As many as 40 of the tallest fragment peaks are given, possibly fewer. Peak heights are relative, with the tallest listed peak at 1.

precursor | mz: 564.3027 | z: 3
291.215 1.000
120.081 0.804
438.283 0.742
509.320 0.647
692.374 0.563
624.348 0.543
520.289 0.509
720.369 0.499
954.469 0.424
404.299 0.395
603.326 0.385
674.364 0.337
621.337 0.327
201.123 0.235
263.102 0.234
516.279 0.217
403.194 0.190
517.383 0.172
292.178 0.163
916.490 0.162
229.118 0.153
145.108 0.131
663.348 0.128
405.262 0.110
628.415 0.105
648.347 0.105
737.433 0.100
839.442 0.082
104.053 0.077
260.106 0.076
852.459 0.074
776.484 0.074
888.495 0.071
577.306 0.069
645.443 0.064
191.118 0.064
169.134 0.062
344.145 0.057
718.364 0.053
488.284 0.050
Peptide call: [iTRAQ4plex]-FLDTAFDLDAFK[iTRAQ4plex]
Estimated confidence: 99%
Not ruled out: none found
Modifications: an iTRAQ 4-plex tag on the N-terminus and an iTRAQ 4-plex tag on K12
Chemical formula: C75[13C]6H119N15[15N]2O22
Calculated mass: 1689.8858 Da
Precursor mass error: +0.3 ppm
Bonds covered: 11 of 11
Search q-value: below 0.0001
Protein: 2-oxoglutarate dehydrogenase complex component E1 (Ogdh, Q60597)
Residues whose order the peaks leave open: none
Explained peaks: 120.08 -> imm. F, 145.11 -> whole tag, 201.12 -> internal LD-CO, 229.12 -> internal LD, 263.10 -> internal FD, 291.22 -> y(1), 292.18 -> b(1), 344.15 -> internal DLD, 405.26 -> b(2), 438.28 -> y(2), 509.32 -> y(3), 520.29 -> b(3), 577.31 -> y(9)-H2O^2+, 603.33 -> b(4)-H2O, 621.34 -> b(4), 624.35 -> y(4), 674.36 -> b(5)-H2O, 692.37 -> b(5), 737.43 -> y(5), 839.44 -> b(6), 852.46 -> y(6), 954.47 -> b(7)

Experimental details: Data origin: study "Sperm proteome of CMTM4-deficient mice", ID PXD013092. The sample is from Mus musculus. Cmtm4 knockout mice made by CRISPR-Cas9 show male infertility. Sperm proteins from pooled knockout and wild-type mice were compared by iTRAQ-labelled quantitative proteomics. Sample details: material: sperm; itraq mix: Cmtm4 knockout and wild type. Digestion protease: trypsin. Measured on Q Exactive.